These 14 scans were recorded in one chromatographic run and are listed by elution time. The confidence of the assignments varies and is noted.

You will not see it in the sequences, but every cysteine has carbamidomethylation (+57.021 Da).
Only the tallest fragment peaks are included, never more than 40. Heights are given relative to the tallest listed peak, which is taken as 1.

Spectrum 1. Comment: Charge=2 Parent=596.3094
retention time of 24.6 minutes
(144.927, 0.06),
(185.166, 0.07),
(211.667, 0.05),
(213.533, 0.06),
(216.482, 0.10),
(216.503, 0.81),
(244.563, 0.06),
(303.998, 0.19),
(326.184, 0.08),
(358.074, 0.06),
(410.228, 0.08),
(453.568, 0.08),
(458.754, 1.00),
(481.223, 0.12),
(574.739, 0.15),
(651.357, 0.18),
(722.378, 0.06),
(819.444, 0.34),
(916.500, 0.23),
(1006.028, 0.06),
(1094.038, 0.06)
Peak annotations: 651.357 y5, 326.184 y5^2, 819.444 y7, 410.228 y7^2, 916.500 y8, 458.754 y8^2
Proposed peptide: SSTPPAPEHLR
ID confidence: 0.90
Mods: none; Error: -0.1 ppm; Cleavages seen: 3 of 10; From protein: L-threonine ammonia-lyase (LOC100331665, A0AC58H3C9); Residues: 255-265

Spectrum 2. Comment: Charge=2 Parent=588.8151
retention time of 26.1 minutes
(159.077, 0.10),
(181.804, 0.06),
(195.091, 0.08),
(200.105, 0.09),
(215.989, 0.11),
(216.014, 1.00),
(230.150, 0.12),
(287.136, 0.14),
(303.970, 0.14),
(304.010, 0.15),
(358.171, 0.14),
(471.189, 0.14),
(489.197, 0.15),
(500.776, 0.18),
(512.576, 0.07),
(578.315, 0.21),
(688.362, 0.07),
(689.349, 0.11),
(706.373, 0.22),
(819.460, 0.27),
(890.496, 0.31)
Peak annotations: 578.315 y6, 706.373 y7, 819.460 y8, 890.496 y9, 159.077 b2, 287.136 b3, 358.171 b4, 688.362 y7-18, 689.349 y7-17, 500.776 y10-18^2, 200.105 int(AQ)
Proposed peptide: SAQALQSGSLSK
ID confidence: 0.90
Mods: none; Error: +0.9 ppm; Cleavages seen: 5 of 11; From protein: Potassium/sodium hyperpolarization-activated cyclic nucleotide-gated channel 1 isoform X1 (hcn1, A0AB32TAQ9); Residues: 799-810

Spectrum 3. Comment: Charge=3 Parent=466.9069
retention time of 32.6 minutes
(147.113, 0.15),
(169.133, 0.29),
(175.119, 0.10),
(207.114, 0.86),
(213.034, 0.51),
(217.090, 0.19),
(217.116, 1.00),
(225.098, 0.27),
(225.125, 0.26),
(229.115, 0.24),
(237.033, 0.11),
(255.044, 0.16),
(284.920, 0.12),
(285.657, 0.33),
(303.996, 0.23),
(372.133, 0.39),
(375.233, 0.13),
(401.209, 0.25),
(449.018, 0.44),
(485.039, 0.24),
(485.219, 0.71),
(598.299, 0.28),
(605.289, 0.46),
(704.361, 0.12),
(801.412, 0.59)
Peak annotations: 147.113 y1, 605.289 y5, 704.361 y6, 801.412 y7, 401.209 y7^2, 225.098 b2, 372.133 b3, 485.219 b4, 598.299 b5
Proposed peptide: SHM[+15.9949]LIPVSNQEK
ID confidence: 0.99
Mods: oxidation on M3; Error: +1.1 ppm; Cleavages seen: 7 of 11; From protein: N(G),N(G)-dimethylarginine dimethylaminohydrolase 1 (ddah1, Q6NUW4); Residues: 237-248

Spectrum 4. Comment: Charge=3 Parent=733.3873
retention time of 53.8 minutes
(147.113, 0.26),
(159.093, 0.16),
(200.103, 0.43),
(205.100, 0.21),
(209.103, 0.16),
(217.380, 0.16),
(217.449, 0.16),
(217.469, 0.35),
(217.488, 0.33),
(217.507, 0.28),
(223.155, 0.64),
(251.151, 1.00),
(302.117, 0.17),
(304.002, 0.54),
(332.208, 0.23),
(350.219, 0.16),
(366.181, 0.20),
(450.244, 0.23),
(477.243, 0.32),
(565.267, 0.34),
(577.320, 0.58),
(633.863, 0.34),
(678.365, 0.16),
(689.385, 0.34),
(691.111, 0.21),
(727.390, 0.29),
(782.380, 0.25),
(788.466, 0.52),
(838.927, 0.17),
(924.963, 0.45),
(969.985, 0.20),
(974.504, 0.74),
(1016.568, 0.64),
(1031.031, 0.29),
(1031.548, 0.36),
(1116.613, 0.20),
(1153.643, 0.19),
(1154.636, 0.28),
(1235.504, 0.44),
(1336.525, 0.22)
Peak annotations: 147.113 y1, 1116.613 y9, 782.380 y14^2, 838.927 y15^2, 924.963 y17^2, 974.504 y18^2, 1031.031 y19^2, 251.151 b2, 350.219 b3, 969.985 b18^2, 332.208 b3-18, 223.155 a2, 727.390 precursor-18^3
Proposed peptide: HLVTALGSTSDSQNLREELK
ID confidence: 0.90
Mods: none; Error: +2.8 ppm; Cleavages seen: 8 of 19; From protein: Regulator of G-protein signaling 9-binding protein (si:ch73-167i17.6, A0A8M2BH52); Residues: 22-41

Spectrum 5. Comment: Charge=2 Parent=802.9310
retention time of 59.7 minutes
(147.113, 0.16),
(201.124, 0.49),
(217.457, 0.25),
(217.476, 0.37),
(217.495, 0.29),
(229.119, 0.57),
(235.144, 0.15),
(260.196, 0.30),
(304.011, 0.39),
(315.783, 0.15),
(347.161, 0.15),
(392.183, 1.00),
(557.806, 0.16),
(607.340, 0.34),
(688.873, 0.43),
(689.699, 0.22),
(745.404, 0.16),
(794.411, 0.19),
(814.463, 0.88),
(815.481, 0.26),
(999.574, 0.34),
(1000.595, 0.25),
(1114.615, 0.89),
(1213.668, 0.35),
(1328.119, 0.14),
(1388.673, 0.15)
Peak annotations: 147.113 y1, 260.196 y2, 814.463 y7, 999.574 y9, 1114.615 y10, 557.806 y10^2, 1213.668 y11, 607.340 y11^2, 688.873 y12^2, 745.404 y13^2, 229.119 b2, 392.183 b3, 201.124 a2, 794.411 precursor-17^2
Proposed peptide: DLYVDGKPNTELLK
ID confidence: 0.99
Mods: none; Error: +1.1 ppm; Cleavages seen: 8 of 13; From protein: Serine/threonine-protein phosphatase (ppp3cca, A0A286YA34); Residues: 32-45

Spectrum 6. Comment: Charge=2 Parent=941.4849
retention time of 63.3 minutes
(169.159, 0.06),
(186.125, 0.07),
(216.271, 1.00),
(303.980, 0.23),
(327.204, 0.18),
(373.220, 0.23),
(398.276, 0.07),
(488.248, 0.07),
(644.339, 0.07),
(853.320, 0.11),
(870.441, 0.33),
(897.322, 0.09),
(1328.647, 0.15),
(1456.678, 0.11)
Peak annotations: 373.220 y3, 488.248 y4, 644.339 y6, 870.441 y8, 1328.647 y12, 327.204 b3
Proposed peptide: LVNVQTEDLPEGVDPTR
ID confidence: 0.90
Mods: none; Error: +3.9 ppm; Cleavages seen: 6 of 16; From protein: Villin-1 (vil1, F1QVU3); Residues: 779-795

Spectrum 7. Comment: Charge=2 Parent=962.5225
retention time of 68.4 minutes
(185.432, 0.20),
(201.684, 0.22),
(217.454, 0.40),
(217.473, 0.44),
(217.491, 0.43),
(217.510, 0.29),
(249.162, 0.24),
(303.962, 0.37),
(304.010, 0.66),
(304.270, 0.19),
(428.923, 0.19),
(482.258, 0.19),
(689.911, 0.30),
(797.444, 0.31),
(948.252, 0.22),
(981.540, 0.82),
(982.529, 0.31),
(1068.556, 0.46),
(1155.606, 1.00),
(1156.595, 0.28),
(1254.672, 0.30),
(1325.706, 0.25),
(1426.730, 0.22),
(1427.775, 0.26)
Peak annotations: 797.444 y8, 981.540 y10, 1068.556 y11, 1155.606 y12, 1254.672 y13, 1325.706 y14, 1426.730 y15, 482.258 y10-18^2
Proposed peptide: VLDGLTAVSSPSPSPQLGAK
ID confidence: 0.90
Mods: none; Error: -0.4 ppm; Cleavages seen: 7 of 19; From protein: Syntaxin-binding protein 5-like (stxbp5a, A0A8M3AKV9); Residues: 9-28

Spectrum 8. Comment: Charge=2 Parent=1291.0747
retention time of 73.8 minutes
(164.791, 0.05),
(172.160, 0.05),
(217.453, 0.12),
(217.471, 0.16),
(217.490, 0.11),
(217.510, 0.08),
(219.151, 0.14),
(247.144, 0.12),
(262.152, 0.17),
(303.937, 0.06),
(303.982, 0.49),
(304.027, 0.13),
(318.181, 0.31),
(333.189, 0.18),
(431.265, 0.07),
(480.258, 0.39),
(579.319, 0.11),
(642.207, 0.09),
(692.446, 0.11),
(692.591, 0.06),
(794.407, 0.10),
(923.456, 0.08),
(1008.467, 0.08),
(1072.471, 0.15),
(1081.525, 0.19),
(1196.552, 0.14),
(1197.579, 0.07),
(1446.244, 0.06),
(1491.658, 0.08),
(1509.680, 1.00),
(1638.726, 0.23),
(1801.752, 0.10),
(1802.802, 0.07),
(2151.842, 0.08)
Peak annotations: 262.152 y2, 333.189 y3, 480.258 y4, 579.319 y5, 794.407 y7, 923.456 y8, 1081.525 y10, 1196.552 y11, 1509.680 y14, 1638.726 y15, 247.144 b2, 318.181 b3, 431.265 b4, 1072.471 b9, 1491.658 y14-18, 1008.467 b9-64, 219.151 a2
Proposed peptide: FVAISDM[+15.9949]YEPTDDGTESQVFASR
ID confidence: 0.99
Mods: oxidation on M7; Error: +0.9 ppm; Cleavages seen: 13 of 22; From protein: Rab GDP dissociation inhibitor (gdi1, A2AR68); Residues: 380-402

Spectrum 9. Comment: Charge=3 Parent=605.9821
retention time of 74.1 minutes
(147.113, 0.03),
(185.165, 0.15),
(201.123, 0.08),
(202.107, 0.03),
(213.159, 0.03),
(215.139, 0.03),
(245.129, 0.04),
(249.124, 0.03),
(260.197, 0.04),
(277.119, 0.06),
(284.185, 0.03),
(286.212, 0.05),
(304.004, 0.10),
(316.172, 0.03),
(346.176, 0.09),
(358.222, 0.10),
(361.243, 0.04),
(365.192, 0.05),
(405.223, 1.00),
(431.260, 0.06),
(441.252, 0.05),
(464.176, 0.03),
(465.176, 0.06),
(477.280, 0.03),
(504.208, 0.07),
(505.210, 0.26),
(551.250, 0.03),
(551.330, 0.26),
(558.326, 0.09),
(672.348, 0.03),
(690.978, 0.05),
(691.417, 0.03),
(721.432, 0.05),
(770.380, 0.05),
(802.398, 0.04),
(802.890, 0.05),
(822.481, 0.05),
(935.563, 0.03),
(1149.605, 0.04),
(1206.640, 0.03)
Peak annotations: 147.113 y1, 260.197 y2, 1149.605 y10, 1206.640 y11, 672.348 y12^2, 802.398 y14^2, 213.159 b2, 185.165 a2
Proposed peptide: LVMEHGPNTSFTLELK
ID confidence: 0.90
Mods: none; Error: +0.4 ppm; Cleavages seen: 6 of 15; From protein: Fascin (fscn2a, A0A8M6YWM1); Residues: 198-213

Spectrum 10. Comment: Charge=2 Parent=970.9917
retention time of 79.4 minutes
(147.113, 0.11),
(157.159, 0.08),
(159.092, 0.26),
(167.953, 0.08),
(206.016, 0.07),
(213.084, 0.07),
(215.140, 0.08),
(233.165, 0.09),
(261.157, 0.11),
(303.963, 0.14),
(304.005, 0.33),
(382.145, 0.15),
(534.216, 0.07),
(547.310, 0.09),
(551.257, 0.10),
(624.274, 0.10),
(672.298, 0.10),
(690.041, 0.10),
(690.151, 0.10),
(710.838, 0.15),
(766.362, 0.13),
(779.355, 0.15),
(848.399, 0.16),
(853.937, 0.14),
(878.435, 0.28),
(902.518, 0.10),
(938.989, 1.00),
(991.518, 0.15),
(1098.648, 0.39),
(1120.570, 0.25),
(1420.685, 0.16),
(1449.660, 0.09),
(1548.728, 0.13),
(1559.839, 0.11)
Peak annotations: 147.113 y1, 547.310 y5, 902.518 y8, 1098.648 y10, 1559.839 y14, 853.937 y15^2, 382.145 b3, 938.989 precursor-64^2
Proposed peptide: SFM[+15.9949]MSDKPVLLEASLEK
ID confidence: 0.90
Mods: oxidation on M3; Error: +2.8 ppm; Cleavages seen: 6 of 16; From protein: Arrestin 3a, retinal (X-arrestin) isoform X1 (arr3a, A0AC58GJK7); Residues: 257-273

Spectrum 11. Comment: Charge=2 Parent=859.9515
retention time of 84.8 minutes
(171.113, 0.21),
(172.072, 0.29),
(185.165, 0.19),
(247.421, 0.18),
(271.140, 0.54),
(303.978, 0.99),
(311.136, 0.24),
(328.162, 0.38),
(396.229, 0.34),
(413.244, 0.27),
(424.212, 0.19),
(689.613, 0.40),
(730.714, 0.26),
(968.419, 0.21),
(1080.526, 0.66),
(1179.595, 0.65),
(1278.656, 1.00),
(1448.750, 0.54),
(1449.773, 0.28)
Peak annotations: 1080.526 y9, 1179.595 y10, 1278.656 y11, 1448.750 y13, 172.072 b2, 271.140 b3, 328.162 b4, 311.136 b4-17, 424.212 b5-17, 171.113 int(GI)
Proposed peptide: NGVGIVVDQDSLEFVK
ID confidence: 0.90
Mods: none; Error: -0.1 ppm; Cleavages seen: 6 of 15; From protein: Iron-sulfur cluster assembly 2 homolog, mitochondrial (isca2, A0A8M1P3Z0); Residues: 103-118

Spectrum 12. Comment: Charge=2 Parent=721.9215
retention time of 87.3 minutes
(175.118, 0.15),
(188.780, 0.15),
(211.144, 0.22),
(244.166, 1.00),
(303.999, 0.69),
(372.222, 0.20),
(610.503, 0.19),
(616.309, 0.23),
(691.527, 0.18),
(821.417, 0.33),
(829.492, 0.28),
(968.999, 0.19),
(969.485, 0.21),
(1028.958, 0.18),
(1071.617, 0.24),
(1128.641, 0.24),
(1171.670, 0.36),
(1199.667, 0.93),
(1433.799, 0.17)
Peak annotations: 244.166 y2, 372.222 y4, 829.492 b7, 1071.617 b9, 1128.641 b10, 1199.667 b11
Proposed peptide: RDFIVVVLEGAPK
ID confidence: 0.90
Mods: none; Error: -0.6 ppm; Cleavages seen: 4 of 12; From protein: Uncharacterized protein isoform X1 (mgarpa, A0A8M3AS86); Residues: 607-619

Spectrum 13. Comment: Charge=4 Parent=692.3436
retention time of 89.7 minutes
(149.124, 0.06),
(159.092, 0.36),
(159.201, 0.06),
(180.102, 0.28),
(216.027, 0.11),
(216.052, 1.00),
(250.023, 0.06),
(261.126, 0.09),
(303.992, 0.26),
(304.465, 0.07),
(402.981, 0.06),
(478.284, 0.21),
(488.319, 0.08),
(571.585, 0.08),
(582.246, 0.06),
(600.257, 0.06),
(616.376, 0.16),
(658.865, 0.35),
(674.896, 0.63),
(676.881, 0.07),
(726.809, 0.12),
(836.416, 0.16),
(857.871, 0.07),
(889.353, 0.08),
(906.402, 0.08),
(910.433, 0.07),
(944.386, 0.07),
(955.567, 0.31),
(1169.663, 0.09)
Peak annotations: 488.319 y4, 616.376 y5, 955.567 y8, 478.284 y8^2, 1169.663 y10, 261.126 b2, 571.585 b15^3, 906.402 b16^2
Proposed peptide: LM[+15.9949]FSSLDHNNDGHIDVPEIQLSLR
ID confidence: 0.90
Mods: oxidation on M2; Error: +0.4 ppm; Cleavages seen: 6 of 23; From protein: Calcium-binding mitochondrial carrier protein SCaMC-3b (slc25a23b, Q5PNM8); Residues: 98-121

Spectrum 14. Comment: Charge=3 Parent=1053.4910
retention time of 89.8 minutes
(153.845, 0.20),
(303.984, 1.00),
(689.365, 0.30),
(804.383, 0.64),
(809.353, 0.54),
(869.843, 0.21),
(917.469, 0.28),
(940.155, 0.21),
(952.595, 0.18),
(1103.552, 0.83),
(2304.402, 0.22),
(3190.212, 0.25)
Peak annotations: 689.365 y7, 804.383 y8, 917.469 y9, 1103.552 y10, 809.353 b6
Proposed peptide: QQYM[+15.9949]ELPQGDQVQAM[+15.9949]YIWIDGTGEGLR
ID confidence: 0.60

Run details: Sample from Danio rerio. Protein cleavage by trypsin. Setup: Q Exactive HF, HCD.